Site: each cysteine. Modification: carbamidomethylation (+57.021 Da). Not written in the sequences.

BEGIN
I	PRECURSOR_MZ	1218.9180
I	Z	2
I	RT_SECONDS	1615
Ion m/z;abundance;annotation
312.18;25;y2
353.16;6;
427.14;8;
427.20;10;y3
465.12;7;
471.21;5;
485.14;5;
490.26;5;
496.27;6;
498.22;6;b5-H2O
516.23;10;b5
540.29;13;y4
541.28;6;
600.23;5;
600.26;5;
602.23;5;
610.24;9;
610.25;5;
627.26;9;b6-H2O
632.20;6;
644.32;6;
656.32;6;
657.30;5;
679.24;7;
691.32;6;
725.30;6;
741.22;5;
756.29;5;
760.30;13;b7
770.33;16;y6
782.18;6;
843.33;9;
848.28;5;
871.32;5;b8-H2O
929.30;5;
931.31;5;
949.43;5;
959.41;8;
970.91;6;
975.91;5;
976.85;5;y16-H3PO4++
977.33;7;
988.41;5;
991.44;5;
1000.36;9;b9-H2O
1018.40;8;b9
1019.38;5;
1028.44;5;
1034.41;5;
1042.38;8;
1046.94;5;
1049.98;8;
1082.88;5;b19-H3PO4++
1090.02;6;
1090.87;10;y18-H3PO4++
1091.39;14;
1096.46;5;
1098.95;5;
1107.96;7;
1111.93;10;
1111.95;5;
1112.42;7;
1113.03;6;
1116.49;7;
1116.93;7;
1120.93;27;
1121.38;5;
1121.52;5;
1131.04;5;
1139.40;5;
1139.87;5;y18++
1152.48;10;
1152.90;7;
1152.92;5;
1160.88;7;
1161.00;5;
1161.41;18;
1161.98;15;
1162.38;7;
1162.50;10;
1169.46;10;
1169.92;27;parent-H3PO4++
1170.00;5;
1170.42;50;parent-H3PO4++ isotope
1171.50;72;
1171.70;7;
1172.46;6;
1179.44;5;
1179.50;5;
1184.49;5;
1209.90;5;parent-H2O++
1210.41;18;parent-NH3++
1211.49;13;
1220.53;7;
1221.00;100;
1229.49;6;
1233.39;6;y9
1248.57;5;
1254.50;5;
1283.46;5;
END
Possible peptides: {"GTLDEEDEEADS(+79.97)DT(+79.97)DDIDHR": "very strong"}
PTMs: phosphorylation on S12 and phosphorylation on T14
Formula: C88H135N25O52P2
Explained intensity: 27%
Bonds covered: 9 of 19
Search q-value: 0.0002
Organism: Homo sapiens
Order not fixed by the main ion series: G1-T2, L3-E5, E6-D7, A10-D11, S12-T14, H19-R20

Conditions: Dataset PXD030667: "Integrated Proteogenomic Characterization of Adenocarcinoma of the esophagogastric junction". Material from Homo sapiens was analysed. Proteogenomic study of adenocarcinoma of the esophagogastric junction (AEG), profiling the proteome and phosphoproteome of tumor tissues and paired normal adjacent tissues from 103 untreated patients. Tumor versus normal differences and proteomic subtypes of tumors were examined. Proteolysis: trypsin. Instrument = autoflex.